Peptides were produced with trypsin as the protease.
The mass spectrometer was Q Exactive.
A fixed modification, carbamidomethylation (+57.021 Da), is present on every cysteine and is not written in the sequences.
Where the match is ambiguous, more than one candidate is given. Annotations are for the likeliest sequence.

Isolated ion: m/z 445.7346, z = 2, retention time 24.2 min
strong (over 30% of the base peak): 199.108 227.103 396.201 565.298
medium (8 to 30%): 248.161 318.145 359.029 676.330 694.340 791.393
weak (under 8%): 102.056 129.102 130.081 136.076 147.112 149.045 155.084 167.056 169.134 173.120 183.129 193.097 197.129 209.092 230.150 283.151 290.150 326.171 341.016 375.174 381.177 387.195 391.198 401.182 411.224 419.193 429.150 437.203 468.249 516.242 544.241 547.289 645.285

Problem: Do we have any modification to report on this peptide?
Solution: Nope.

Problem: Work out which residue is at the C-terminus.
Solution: Lysine (K)

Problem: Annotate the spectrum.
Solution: 147.11 = y(1), 248.16 = y(2), 411.22 = y(3), 468.25 = y(4), 565.30 = y(5), 283.15 = y(5)++, 694.34 = y(6), 791.39 = y(7), 396.20 = y(7)++, 197.13 = b(2), 326.17 = b(3), 129.10 = y(1)-H2O, 230.15 = y(2)-H2O, 547.29 = y(5)-H2O, 676.33 = y(6)-H2O, 387.20 = y(7)-H2O++, 169.13 = a(2), 199.11 = internal PE-CO, 209.09 = internal PE-H2O, 227.10 = internal PE, 318.15 = internal PGY, 381.18 = internal PEPG, 419.19 = internal PGYT, 544.24 = internal PEPGY, 645.29 = internal PEPGYT, 102.06 = imm E, 136.08 = imm Y

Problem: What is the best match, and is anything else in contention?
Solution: VPEPGYTK (99%)

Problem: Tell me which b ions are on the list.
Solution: b2 and b3.

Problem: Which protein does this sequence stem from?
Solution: Small proline-rich protein 3 (SPRR3, Q9UBC9), residues 101 to 108.

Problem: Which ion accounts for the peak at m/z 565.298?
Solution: The ion at m/z 565.298 is y(5), corresponding to the last 5 residues (PGYTK), charge 1+.

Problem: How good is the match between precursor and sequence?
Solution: m/z calculated: 445.7345. Resulting error: +0.1 ppm.